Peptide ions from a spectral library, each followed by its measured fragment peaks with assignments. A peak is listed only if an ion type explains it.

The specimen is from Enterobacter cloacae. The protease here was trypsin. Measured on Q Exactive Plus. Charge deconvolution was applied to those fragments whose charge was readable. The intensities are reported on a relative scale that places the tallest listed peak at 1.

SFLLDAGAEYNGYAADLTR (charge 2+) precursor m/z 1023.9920
175.1194=0.09 (y1)
199.1805=0.05 (internal LL-CO)
207.1133=0.22 (a2)
227.1755=0.03 (internal LL)
229.1183=0.02 (internal LD)
235.1082=0.50 (b2)
244.0934=0.02 (internal DAG)
261.1601=0.03 (internal FL)
276.1666=0.05 (y2)
300.1571=0.02 (internal LDA)
315.1310=0.03 (internal DAGA)
330.1824=0.04 (b3-H2O)
342.2031=0.12 (internal LLD)
348.1927=0.45 (b3)
357.1790=0.02 (internal LDAG)
389.2518=0.24 (y3)
421.1725=0.03 (internal GAEY)
443.2663=0.02 (b4-H2O)
461.2790=0.04 (b4)
504.2797=0.08 (y4)
558.2957=0.05 (b5-H2O)
575.3170=0.09 (y5)
576.3064=0.05 (b5)
629.3312=0.04 (b6-H2O)
646.3547=0.18 (y6)
686.3482=0.03 (b7-H2O)
757.3905=0.02 (b8-H2O)
775.3981=0.03 (b8)
809.4205=0.06 (y7)
866.4369=0.22 (y8)
904.4391=0.02 (b9)
963.4616=0.02 (y9-NH3)
980.4819=0.33 (y9)
1126.5156=0.02 (y10-NH3)
1143.5457=0.58 (y10)
1254.5698=0.07 (y11-H2O)
1272.5901=0.56 (y11)
1343.6252=0.31 (y12)
1383.6344=0.04 (b13-H2O)
1400.6478=1.00 (y13)
1471.6809=0.58 (y14)
1569.6946=0.03 (y15-NH3)
1586.7101=0.67 (y15)
1699.7927=0.21 (y16)
Reliability: 0.99